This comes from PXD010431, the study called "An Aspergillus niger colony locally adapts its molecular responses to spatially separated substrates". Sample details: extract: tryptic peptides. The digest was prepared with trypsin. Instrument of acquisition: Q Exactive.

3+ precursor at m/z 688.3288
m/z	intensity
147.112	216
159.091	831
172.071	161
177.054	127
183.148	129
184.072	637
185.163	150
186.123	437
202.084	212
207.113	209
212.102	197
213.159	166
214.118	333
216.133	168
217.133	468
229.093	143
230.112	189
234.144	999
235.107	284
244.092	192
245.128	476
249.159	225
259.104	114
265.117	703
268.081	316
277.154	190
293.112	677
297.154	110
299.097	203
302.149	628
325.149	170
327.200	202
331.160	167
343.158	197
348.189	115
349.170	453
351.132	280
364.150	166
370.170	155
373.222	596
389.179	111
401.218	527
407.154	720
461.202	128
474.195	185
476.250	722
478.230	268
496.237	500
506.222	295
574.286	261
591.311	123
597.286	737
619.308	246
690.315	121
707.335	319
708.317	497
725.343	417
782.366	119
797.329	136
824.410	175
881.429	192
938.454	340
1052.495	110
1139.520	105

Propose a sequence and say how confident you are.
{"YENVLYAASNGGVQTFDSK": "99%"}

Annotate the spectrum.
m/z 147.112: y1
m/z 172.071: int NG
m/z 185.163: int VL-CO
m/z 186.123: int NV-CO
m/z 207.113: int YA-CO
m/z 212.102: int QT-H2O
m/z 213.159: int VL
m/z 214.118: int NV
m/z 216.133: y2-H2O
m/z 229.093: int NGG
m/z 230.112: int QT
m/z 234.144: y2
m/z 235.107: int YA
m/z 244.092: int EN
m/z 249.159: int LY-CO
m/z 259.104: int SNG
m/z 265.117: a2
m/z 277.154: int LY
m/z 293.112: b2
m/z 325.149: int ENV-H2O
m/z 327.200: int NVL
m/z 331.160: y3-H2O
m/z 343.158: int ENV
m/z 348.189: int LYA
m/z 349.170: y3
m/z 364.150: int TFD
m/z 407.154: b3
m/z 476.250: int VQTF
m/z 478.230: y4-H2O
m/z 496.237: y4
m/z 506.222: b4
m/z 591.311: a5
m/z 597.286: y5
m/z 619.308: b5
m/z 707.335: y6-H2O
m/z 708.317: y6-NH3
m/z 725.343: y6
m/z 782.366: b6
m/z 824.410: y7
m/z 881.429: y8
m/z 938.454: y9
m/z 1052.495: y10
m/z 1139.520: y11

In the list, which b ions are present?
b2, b3, b4, b5 and b6.

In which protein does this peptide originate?
Alpha-L-arabinofuranosidase B (abfB, P42255), residues 464 to 482 (other genes whose proteins hold it: 1).

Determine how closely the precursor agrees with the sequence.
The calculated value is m/z 688.3287, and the resulting error is +0.1 ppm.

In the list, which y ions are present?
y1, y2, y3, y4, y5, y6, y7, y8, y9, y10 and y11.